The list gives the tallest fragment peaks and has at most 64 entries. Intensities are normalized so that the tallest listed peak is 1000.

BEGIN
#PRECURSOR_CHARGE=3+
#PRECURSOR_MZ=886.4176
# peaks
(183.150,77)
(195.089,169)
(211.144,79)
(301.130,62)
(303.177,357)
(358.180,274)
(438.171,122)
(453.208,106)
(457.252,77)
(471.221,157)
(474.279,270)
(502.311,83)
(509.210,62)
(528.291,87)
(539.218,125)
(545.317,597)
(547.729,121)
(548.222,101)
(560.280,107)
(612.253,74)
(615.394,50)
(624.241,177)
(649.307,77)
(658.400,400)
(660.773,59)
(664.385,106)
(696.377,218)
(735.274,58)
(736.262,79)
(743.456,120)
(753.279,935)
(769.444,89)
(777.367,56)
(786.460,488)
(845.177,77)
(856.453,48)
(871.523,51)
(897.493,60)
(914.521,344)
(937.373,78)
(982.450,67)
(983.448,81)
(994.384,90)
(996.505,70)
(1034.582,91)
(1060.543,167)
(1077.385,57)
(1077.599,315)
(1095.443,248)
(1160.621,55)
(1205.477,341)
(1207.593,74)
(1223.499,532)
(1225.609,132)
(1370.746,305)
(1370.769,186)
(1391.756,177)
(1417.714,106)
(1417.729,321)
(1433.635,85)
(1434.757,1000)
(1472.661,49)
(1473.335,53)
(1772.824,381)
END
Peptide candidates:
1) GHNEADEPSGTQPLM(+15.99)YQQIAK(+43.01)QR (strong, 90%)
Modified residues: oxidation on M15 and carbamylation on K21
Molecular formula: C110H173N35O40S
Explained intensity: 75%
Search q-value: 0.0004
Precursor neutral mass: 2656.231 Da
Residues the ladder does not order: G1-H2, N3-E4, P8-S9, Q22-R23
Peaks accounted for: 183.150 is internal PL-CO, 195.089 is b(2), 211.144 is internal PL, 303.177 is y(2), 358.180 is internal PLM(+15.99), 438.171 is b(4), 457.252 is y(3)-NH3, 471.221 is internal PSGTQ, 474.279 is y(3), 509.210 is b(5), 528.291 is y(4)-NH3, 539.218 is b(11)-H2O++, 545.317 is y(4), 548.222 is b(11)++, 612.253 is b(12)++, 624.241 is b(6), 649.307 is internal PLM(+15.99)YQ, 658.400 is y(5), 660.773 is b(13)++, 735.274 is b(7)-H2O, 736.262 is b(7)-NH3, 753.279 is b(7), 769.444 is y(6)-NH3, 777.367 is internal PLM(+15.99)YQQ, 786.460 is y(6), 897.493 is y(7)-NH3, 914.521 is y(7), 937.373 is b(9), 994.384 is b(10), 1060.543 is y(8)-NH3, 1077.599 is y(8), 1095.443 is b(11), 1160.621 is y(9)-CH4SO, 1205.477 is b(12)-H2O, 1207.593 is y(9)-NH3, 1223.499 is b(12), 1417.729 is y(11)-NH3, 1433.635 is b(14), 1434.757 is y(11)

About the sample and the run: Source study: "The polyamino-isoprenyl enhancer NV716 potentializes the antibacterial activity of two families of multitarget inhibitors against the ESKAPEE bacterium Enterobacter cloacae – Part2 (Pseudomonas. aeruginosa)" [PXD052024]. The sample was taken from Pseudomonas aeruginosa BWHPSA046. Sample details: strain: PAO1; material: total cell lysate; extract: streptavidin enrichment of desthiobiotin-clicked proteins. Proteolysis: trypsin. Measurements were performed with Q Exactive Plus as the instrument. Fragment m/z values are singly charged equivalents where a charge could be assigned, and as recorded otherwise.